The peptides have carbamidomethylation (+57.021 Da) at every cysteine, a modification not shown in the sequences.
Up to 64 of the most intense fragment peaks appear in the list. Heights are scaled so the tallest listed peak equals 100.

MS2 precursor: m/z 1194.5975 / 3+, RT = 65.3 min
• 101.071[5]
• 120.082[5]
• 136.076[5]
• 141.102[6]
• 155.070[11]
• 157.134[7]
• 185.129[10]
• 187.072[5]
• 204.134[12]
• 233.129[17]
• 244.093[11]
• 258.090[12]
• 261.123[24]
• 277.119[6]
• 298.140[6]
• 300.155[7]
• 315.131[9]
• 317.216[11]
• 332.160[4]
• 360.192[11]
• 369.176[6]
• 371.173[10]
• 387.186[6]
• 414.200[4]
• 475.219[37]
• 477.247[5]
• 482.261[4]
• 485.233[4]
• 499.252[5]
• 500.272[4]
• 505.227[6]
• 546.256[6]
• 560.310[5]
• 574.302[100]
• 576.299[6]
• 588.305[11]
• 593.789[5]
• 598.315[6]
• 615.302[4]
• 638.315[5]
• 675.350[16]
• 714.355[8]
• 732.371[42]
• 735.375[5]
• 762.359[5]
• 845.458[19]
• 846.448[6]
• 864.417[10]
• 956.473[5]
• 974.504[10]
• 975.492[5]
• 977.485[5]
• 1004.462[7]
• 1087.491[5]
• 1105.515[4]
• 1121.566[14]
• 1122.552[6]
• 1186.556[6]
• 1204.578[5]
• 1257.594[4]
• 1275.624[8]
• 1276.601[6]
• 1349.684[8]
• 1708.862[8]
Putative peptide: ALDSLDFNQTVELADKVAPYVDIFEIGTPCIK
Posterior probability: 0.85
Modifications: only the fixed ones; Elemental formula: C162H253N37O52S; Calculated mass: 3580.8011 Da; Matched intensity: 20%; Backbone bonds with an ion: 10 of 31; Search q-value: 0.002; Observed mass: 3580.771 Da; Cleavage: one end was not made by the enzyme; Order not shown by the fragments: A1-L2, N8-Q9, E12-I26, G27-K32
Annotation:
• 101.071[5] = imm(Q)
• 120.082[5] = imm(F)
• 136.076[5] = imm(Y)
• 141.102[6] = ?
• 155.070[11] = ?
• 157.134[7] = a2
• 185.129[10] = b2
• 187.072[5] = ?
• 204.134[12] = ?
• 233.129[17] = ?
• 244.093[11] = ?
• 258.090[12] = ?
• 261.123[24] = ?
• 277.119[6] = ?
• 298.140[6] = ?
• 300.155[7] = b3
• 315.131[9] = ?
• 317.216[11] = ?
• 332.160[4] = ?
• 360.192[11] = ?
• 369.176[6] = b4-H2O
• 371.173[10] = ?
• 387.186[6] = b4
• 414.200[4] = ?
• 475.219[37] = ?
• 477.247[5] = ?
• 482.261[4] = b5-H2O
• 485.233[4] = ?
• 499.252[5] = ?
• 500.272[4] = b5
• 505.227[6] = ?
• 546.256[6] = ?
• 560.310[5] = ?
• 574.302[100] = ?
• 576.299[6] = ?
• 588.305[11] = ?
• 593.789[5] = ?
• 598.315[6] = ?
• 615.302[4] = b6
• 638.315[5] = y11-NH3^2
• 675.350[16] = y6
• 714.355[8] = ?
• 732.371[42] = ?
• 735.375[5] = ?
• 762.359[5] = b7
• 845.458[19] = ?
• 846.448[6] = ?
• 864.417[10] = ?
• 956.473[5] = ?
• 974.504[10] = ?
• 975.492[5] = ?
• 977.485[5] = ?
• 1004.462[7] = b9
• 1087.491[5] = b10-H2O
• 1105.515[4] = b10
• 1121.566[14] = ?
• 1122.552[6] = ?
• 1186.556[6] = b11-H2O
• 1204.578[5] = b11
• 1257.594[4] = ?
• 1275.624[8] = y11-NH3
• 1276.601[6] = ?
• 1349.684[8] = ?
• 1708.862[8] = ?

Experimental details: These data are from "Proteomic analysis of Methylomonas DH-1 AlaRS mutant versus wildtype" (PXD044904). The sample comes from Methylomonas sp. Cell lysate proteins (100 µg) in TEAB reduced with DTT, alkylated with IAA, trypsin-digested, desalted on Oasis HLB; nanoLC on PepMap C18 50 cm, 130 min gradient; Q Exactive Plus positive mode, data-dependent top 12. Proteins were digested with trypsin. Acquisition: HCD on Q Exactive Plus.